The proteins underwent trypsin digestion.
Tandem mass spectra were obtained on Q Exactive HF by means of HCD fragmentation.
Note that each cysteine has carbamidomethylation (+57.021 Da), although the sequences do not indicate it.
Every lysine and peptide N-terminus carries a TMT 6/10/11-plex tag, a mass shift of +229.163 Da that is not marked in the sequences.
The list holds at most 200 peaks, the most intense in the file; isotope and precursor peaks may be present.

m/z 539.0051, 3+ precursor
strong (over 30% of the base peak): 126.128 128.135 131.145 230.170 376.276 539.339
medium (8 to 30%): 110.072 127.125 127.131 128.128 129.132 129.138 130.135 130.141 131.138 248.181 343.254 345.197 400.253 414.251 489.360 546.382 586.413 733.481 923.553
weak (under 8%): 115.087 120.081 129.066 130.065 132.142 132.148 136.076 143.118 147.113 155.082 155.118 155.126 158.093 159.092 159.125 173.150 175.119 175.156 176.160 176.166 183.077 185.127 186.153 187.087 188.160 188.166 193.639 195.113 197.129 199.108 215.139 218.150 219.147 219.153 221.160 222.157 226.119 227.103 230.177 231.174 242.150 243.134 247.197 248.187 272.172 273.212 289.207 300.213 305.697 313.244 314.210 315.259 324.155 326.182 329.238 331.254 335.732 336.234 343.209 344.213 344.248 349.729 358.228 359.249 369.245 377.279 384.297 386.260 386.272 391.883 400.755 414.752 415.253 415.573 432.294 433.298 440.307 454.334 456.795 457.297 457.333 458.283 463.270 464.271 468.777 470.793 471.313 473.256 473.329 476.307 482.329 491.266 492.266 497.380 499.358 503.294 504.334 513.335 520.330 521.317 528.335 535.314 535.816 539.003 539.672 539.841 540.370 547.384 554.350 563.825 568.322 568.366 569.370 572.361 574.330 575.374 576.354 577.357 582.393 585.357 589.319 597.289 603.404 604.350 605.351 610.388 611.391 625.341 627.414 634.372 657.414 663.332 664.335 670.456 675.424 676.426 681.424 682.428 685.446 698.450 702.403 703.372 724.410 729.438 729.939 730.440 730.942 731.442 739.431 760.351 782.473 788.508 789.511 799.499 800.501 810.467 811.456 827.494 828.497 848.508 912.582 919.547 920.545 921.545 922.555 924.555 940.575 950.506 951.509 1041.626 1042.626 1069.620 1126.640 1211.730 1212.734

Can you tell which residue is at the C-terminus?
Lysine [K].

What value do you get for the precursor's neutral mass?
Taking the proton mass 1.00728 off the m/z and then multiplying by 3 gives 1613.993 Da.

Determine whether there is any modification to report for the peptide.
No reportable modification.

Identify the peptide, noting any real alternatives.
RLQAEIEGLK (high, 99%)

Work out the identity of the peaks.
126.13 → tag reporter
127.13 → tag reporter
127.13 → tag reporter
128.13 → tag reporter
128.14 → tag reporter
129.13 → tag reporter
129.14 → tag reporter
130.14 → tag reporter
130.14 → tag reporter
131.14 → tag reporter
131.15 → tag reporter
132.14 → tag reporter isotope
132.15 → tag reporter isotope
193.64 → b1++
230.17 → whole tag
231.17 → whole tag isotope
305.70 → b3-NH3++
314.21 → b3++
349.73 → b4++
359.25 → y1-NH3+
376.28 → y1+
377.28 → y1+ isotope
386.27 → b1+
414.25 → b5++
414.75 → b5++ isotope
415.25 → b5++ 2nd isotope
470.79 → b6++
482.33 → b2-NH3+
489.36 → y2+
499.36 → b2+
535.31 → b7++
535.82 → b7++ isotope
539.00 → parent+++
546.38 → y3+
547.38 → y3+ isotope
563.83 → b8++
610.39 → b3-NH3+
611.39 → b3-NH3+ isotope
627.41 → b3+
657.41 → y4-H2O+
670.46 → a4+
675.42 → y4+
676.43 → y4+ isotope
681.42 → b4-NH3+
682.43 → b4-NH3+ isotope
698.45 → b4+
788.51 → y5+
789.51 → y5+ isotope
799.50 → a5+
800.50 → a5+ isotope
810.47 → b5-NH3+
827.49 → b5+
828.50 → b5+ isotope
912.58 → a6+
923.55 → b6-NH3+
924.56 → b6-NH3+ isotope
940.58 → b6+
1041.63 → a7+
1042.63 → a7+ isotope
1069.62 → b7+
1126.64 → b8+
1211.73 → y9-H2O+
1212.73 → y9-H2O+ isotope

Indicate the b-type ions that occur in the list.
b1, b2, b3, b4, b5, b6, b7 and b8.